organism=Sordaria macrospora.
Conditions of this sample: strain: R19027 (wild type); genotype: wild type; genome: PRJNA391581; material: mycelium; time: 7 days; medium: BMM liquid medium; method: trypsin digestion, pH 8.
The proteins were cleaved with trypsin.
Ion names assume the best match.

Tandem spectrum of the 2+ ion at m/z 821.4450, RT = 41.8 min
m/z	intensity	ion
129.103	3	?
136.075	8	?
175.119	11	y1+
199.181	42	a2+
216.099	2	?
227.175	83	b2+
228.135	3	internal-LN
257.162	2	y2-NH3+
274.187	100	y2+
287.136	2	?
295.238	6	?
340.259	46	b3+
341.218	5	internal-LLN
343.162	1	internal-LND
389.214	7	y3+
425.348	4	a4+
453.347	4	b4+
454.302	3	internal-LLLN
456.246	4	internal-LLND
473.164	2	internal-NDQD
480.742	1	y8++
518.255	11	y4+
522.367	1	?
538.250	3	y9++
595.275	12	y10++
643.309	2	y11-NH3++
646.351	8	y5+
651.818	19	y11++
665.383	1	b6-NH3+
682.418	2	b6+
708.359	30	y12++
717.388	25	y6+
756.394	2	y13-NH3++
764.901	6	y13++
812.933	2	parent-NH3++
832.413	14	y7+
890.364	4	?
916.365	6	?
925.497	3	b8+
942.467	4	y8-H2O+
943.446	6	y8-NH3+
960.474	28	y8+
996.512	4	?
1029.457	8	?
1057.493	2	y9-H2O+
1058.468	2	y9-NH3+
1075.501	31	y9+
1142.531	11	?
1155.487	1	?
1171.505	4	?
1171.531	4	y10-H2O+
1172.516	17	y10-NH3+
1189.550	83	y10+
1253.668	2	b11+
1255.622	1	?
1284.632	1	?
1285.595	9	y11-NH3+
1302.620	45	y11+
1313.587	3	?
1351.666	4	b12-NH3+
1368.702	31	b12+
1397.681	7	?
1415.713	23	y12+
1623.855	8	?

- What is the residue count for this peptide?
  The peptide has 14 residues.

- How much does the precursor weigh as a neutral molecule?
  (m/z − 1.00728) × 2 = 1640.875 Da.

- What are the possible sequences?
  LLLLNDQDAKEDVR [high]

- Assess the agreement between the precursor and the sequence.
  The theoretical m/z is 821.4440, which gives an error of +1.3 ppm.

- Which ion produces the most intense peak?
  The identity of the m/z 274.187 peak is y2+: the last 2 residues (VR), charge 1+.

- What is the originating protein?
  Actin-like ATPase domain-containing protein (SMACR_05288, A0A8S8ZKZ6), residues 142 to 155.